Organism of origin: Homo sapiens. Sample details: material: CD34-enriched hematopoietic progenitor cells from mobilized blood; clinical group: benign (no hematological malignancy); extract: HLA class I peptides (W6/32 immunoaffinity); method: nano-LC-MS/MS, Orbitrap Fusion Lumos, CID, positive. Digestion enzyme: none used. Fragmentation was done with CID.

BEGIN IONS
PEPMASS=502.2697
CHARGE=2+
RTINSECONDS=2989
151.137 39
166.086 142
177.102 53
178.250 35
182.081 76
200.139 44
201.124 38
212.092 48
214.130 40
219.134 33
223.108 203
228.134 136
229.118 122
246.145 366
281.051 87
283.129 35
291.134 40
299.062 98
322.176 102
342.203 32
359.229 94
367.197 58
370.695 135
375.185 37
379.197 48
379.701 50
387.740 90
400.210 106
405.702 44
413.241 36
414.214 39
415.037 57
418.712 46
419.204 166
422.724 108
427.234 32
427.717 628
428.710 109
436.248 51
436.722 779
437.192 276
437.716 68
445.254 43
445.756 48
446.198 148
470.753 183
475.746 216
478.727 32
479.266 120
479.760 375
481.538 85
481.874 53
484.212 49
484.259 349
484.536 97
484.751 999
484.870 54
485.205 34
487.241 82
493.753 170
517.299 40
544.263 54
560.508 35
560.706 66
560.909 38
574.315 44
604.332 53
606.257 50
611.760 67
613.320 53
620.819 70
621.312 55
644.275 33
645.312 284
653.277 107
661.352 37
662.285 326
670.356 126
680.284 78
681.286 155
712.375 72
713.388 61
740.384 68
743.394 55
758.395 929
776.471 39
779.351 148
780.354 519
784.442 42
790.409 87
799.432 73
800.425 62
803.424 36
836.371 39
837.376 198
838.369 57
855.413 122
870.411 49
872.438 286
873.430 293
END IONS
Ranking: {"GRWSGTLNL": "99%"}
Modifications: none
Monoisotopic mass: 1002.5247 Da
Cleavages seen: 7 of 8
Protein match: Tyrosine--tRNA ligase, mitochondrial (YARS2, Q9Y2Z4)
Precursor neutral mass: 1002.525 Da
Order taken from the database: G1-R2
Interpreted peaks: 214.130 b2 | 228.134 y2-H2O | 229.118 y2-NH3 | 246.145 y2 | 342.203 y3-NH3 | 359.229 y3 | 370.695 b7-H2O++ | 379.701 b7++ | 400.210 b3 | 427.717 b8-H2O++ | 436.722 b8++ | 487.241 b4 | 493.753 prec-NH3++ | 517.299 y5 | 544.263 b5 | 604.332 y6 | 645.312 b6 | 740.384 b7-H2O | 758.395 b7 | 790.409 y7 | 855.413 b8-NH3 | 872.438 b8